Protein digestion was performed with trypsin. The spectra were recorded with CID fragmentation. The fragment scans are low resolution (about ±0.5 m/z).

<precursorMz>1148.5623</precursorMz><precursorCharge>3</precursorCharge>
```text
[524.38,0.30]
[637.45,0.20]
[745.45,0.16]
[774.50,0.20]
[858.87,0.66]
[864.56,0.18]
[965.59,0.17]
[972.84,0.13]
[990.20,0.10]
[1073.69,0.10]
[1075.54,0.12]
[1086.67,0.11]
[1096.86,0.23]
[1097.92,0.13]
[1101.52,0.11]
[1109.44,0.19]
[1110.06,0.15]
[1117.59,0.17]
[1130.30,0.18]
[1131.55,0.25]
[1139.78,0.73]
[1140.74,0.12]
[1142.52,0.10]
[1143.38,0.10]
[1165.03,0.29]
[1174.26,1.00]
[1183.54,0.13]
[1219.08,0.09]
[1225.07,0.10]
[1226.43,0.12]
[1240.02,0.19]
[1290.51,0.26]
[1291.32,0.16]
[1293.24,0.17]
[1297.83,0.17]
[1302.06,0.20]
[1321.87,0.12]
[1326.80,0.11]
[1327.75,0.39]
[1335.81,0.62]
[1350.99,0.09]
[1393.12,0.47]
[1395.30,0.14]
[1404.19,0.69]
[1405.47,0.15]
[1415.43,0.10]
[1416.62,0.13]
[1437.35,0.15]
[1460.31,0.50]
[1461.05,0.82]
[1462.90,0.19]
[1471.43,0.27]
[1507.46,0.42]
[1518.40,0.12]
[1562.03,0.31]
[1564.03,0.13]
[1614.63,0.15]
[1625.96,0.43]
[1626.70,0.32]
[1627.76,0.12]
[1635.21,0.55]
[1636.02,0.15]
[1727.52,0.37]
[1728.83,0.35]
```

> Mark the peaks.
524.38 is y4 | 637.45 is y5 +I | 864.56 is y7 +NI | 965.59 is y8 +T | 972.84 is y16^2 | 1109.44 is y19^2 +ADS | 1174.26 is y20^2 +E | 1335.81 is y23^2 +PLI | 1393.12 is y24^2 +D | 1507.46 is y26^2 +DL | 1564.03 is y27^2 +L | 774.50 is b7 | 1297.83 is b12 | 1183.54 is b21^2 | 1240.02 is b22^2 +L | 1404.19 is b25^2 +TNI | 1461.05 is b26^2 +I | 1518.40 is b27^2 +D | 1562.03 is b28^2 +S | 1635.21 is b29^2 +F | 1395.30 is b25-H2O^2 | 1626.70 is b29-H2O^2

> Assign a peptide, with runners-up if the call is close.
GLFLDLDPLIEADSDINMDDYLTNIIDSFR
Reliability: 99%

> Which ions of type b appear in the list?
b7, b12, b21, b22, b25, b26, b27, b28 and b29.

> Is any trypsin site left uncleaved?
None present.

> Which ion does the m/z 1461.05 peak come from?
m/z: 1461.05 | Ion: b26^2 | Description: the first 26 residues (GLFLDLDPLIEADSDINMDDYLTNII), charge 2+

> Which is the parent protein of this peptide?
ABC-type glycerol-3-phosphate transport system, substrate-binding protein (SAMN02745229_00490, A0A1M5T5D0, Butyrivibrio fibrisolvens), residues 418 to 447.